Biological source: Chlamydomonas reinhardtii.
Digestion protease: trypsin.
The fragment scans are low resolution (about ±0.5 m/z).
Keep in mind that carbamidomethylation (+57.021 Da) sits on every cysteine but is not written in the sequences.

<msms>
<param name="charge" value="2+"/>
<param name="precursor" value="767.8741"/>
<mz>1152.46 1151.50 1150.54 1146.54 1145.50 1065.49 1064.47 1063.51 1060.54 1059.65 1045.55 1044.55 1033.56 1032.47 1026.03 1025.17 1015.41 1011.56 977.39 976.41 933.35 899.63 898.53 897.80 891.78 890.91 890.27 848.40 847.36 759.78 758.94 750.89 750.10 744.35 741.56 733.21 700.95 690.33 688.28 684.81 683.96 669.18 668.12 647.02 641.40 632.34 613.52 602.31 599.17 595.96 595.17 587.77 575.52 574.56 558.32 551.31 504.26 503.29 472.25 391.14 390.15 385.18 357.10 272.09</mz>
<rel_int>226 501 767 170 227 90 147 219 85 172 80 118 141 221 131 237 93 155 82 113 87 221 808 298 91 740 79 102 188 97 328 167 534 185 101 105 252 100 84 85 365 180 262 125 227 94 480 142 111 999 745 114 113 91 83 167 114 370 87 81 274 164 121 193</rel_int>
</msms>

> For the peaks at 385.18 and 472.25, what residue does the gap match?
That is a gap of 87.07, so it matches serine (S) (residue mass 87.03).

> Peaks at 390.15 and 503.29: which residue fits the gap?
A residue mass of 113.08, that of leucine or isoleucine (L/I), matches the observed gap of 113.14.

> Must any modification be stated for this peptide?
Modifications to report: none.

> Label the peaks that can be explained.
390.15 y3; 503.29 y4; 602.31 y5; 847.36 y7; 976.41 y8; 1063.51 y9; 1150.54 y10; 632.34 y11²⁺; 272.09 b3; 385.18 b4; 472.25 b5; 688.28 b7; 933.35 b9; 1032.47 b10; 1145.50 b11; 1015.41 b10-NH3; 357.10 a4; 758.94 p-H2O²⁺; 391.14 y3 13C; 504.26 y4 13C; 848.40 y7 13C; 977.39 y8 13C; 1033.56 b10 13C; 1064.47 y9 13C; 1146.54 b11 13C; 1151.50 y10 13C

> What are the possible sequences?
AEAISSENMVLNEK
Conf.: 99%

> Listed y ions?
y3, y4, y5, y7, y8, y9, y10 and y11.